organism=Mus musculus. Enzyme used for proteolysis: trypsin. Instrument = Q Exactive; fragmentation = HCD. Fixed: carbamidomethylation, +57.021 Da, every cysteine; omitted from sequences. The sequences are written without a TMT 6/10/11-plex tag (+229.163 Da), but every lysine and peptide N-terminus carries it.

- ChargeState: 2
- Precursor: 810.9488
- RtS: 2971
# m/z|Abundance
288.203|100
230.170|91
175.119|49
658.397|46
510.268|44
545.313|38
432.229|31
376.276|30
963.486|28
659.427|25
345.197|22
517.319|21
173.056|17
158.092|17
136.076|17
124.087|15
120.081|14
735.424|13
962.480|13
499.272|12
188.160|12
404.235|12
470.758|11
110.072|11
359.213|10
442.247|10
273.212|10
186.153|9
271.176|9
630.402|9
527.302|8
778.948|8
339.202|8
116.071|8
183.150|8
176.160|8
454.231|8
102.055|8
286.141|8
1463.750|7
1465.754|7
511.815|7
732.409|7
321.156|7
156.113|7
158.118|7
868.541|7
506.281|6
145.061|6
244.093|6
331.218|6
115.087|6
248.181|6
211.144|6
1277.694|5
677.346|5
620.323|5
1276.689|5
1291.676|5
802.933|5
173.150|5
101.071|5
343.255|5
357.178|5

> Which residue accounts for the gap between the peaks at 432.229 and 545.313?
The observed gap, 113.084, agrees with the residue mass of leucine or isoleucine (L/I), 113.084.

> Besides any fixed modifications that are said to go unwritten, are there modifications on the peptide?
No, nothing to report.

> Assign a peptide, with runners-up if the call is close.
{"DSLLPLQDTAYR": "90%"}

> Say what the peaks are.
101.071 -> Imm-Q, 136.076 -> Imm-Y, 158.092 -> y1-NH3, 175.119 -> y1, 230.170 -> intact tag, 321.156 -> y2-NH3, 339.202 -> int. PLQ, 345.197 -> b1, 357.178 -> int. LQD, 404.235 -> a2, 432.229 -> b2, 454.231 -> int. PLQD, 510.268 -> y4, 517.319 -> a3, 527.302 -> b3-H2O, 545.313 -> b3, 630.402 -> a4, 658.397 -> b4, 868.541 -> b6, 963.486 -> y8, 1276.689 -> y11, 1277.694 -> y11 isotope

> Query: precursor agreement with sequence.
m/z (calc) = 810.9434; error = +6.7 ppm.